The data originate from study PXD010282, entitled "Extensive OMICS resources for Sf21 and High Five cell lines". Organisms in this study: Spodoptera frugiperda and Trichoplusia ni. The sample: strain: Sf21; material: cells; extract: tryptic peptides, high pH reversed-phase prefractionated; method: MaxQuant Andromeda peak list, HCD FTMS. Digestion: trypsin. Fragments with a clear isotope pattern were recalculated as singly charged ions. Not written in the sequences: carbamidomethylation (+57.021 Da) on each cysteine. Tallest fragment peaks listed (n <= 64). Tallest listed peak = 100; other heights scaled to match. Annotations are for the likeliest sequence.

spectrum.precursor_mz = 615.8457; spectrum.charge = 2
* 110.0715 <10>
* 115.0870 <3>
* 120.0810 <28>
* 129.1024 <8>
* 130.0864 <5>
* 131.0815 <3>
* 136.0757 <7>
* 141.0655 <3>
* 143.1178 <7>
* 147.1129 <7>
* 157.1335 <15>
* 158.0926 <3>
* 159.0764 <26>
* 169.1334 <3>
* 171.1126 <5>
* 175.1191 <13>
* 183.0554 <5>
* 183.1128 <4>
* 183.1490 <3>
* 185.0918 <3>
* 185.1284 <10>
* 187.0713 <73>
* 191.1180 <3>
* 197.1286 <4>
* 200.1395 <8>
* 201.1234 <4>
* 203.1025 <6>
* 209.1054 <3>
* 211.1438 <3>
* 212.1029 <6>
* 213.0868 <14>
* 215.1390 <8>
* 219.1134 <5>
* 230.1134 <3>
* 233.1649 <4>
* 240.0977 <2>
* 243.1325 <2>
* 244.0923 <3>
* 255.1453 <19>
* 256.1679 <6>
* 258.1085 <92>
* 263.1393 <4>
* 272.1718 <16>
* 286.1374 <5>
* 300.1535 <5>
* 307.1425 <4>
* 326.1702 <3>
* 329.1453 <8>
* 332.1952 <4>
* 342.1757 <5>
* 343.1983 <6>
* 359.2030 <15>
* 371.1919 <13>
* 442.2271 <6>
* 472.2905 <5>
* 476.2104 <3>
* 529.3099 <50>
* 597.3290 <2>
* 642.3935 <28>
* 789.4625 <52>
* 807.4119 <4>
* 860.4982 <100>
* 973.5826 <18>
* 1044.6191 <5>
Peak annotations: y_8 860.4982, b_3 258.1085, b_2 187.0713, y_7 789.4625, y_5 529.3099, y_6 642.3935, immonium F 120.0810, a_2 159.0764, y_2-NH3 255.1453, y_9 973.5826, y_2 272.1718, y_3 359.2030, internal AI-CO 157.1335, b_4 371.1919, y_1 175.1191, internal AI 185.1284, internal LG-CO 143.1178, a_4 343.1983, b_5 442.2271, internal AAI 256.1679, y_4 472.2905, y_3-NH3 342.1757, internal LG 171.1126, y_10 1044.6191, internal AF 219.1134, internal LS-H2O 183.1128, internal LS 201.1234, internal IAF 332.1952, internal SP 185.0918, y_1-NH3 158.0926, internal AF-CO 191.1180, a_3 230.1134, b_3-H2O 240.0977
Sequence: DAAIAFLGLSPR - 99%
Modified residues: none; Chemical formula: C56H91N15O16; Calculated mass: 1229.6768 Da; Bond coverage: 10 of 11; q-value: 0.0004; Order not fixed by the main ion series: D1-A2